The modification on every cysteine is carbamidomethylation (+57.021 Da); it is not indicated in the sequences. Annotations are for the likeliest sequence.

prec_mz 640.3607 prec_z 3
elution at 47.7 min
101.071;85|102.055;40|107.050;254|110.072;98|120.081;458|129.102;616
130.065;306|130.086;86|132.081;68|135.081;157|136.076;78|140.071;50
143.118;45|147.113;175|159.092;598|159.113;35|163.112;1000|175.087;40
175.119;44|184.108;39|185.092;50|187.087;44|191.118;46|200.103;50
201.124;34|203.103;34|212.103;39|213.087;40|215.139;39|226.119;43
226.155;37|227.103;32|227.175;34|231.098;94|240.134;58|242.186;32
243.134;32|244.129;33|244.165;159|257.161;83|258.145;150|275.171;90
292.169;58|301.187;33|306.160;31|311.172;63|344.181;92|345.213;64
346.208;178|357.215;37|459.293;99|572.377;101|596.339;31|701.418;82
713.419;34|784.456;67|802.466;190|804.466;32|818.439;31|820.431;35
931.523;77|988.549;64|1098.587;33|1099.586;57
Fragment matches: y1 +K at 147.113, y2 +Q at 275.171, y3 +A at 346.208, y4 +L at 459.293, y5 +L at 572.377, y6 +E at 701.418, y7 +T at 802.466, y8 +W at 988.549, b2 +LK at 242.186, b3 +D at 357.215, b6 +KEV at 713.419, b7 +A at 784.456, b8 +F at 931.523, y1-H2O at 129.102, y1-NH3 at 130.086, y2-H2O at 257.161, y2-NH3 at 258.145, b5-H2O at 596.339, b9-H2O at 1099.586, internal-TEL at 344.181, imm. Q at 101.071, imm. E at 102.055, imm. F at 120.081, imm. W at 159.092
Interpretation: LKDKEVAFWTELLAQK
Assignment confidence: almost certain
Other contenders: nothing close
Elemental formula: C90H143N21O25
Bonds covered: 12 of 15
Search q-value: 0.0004
Source protein: Carboxylic ester hydrolase (LOC100050685, A0A9L0SFT5)
Taxon: Equus caballus
Order not fixed by the main ion series: L1-K2, K4-V6

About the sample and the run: The sample is from Equus caballus. The sample: material: synovial fluid; extract: native (no depletion). The protein sample was treated with trypsin for digestion. Recorded on Q Exactive.